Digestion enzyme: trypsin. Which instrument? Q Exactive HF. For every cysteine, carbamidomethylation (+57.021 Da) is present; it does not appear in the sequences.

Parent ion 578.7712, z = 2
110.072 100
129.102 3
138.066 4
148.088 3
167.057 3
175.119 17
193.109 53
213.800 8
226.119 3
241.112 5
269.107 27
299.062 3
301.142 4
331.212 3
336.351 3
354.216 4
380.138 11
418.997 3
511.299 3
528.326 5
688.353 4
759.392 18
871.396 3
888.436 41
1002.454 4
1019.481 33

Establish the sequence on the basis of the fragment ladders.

Precursor m/z 578.7712 at 2+ works out to 1155.528 Da neutral mass.

Stepping through the y ions from the C-terminus, beginning from water plus a proton (19.018):
y1 175.119: +156.101 = R
y? 528.326: +353.207 = residues not identified by this step
y? 688.353: +160.027 = C(+57.02)
y? 759.392: +71.039 = A
y? 888.436: +129.044 = E
y? 1019.481: +131.045 = M
Remaining mass between the last y ion and MH+: 137.05 = H

So far the sequence reads HMEAC[gap 353.207]R, with masses in place of the unread parts.

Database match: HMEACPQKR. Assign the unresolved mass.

353.207: PQK, 353.206 by calculation
Calculated mass 1155.528 Da; observed 1155.528 Da.

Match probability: 0.99
Peak annotations: imm H = 110.072, y7 = 888.436, y8 = 1019.481, b2 = 269.107, y6 = 759.392, y1 = 175.119, b3-H2O = 380.138, a2 = 241.112, y4 = 528.326, y5 = 688.353, internal-PQK = 354.216, y8-NH3 = 1002.454, y4-NH3 = 511.299, internal-PQ = 226.119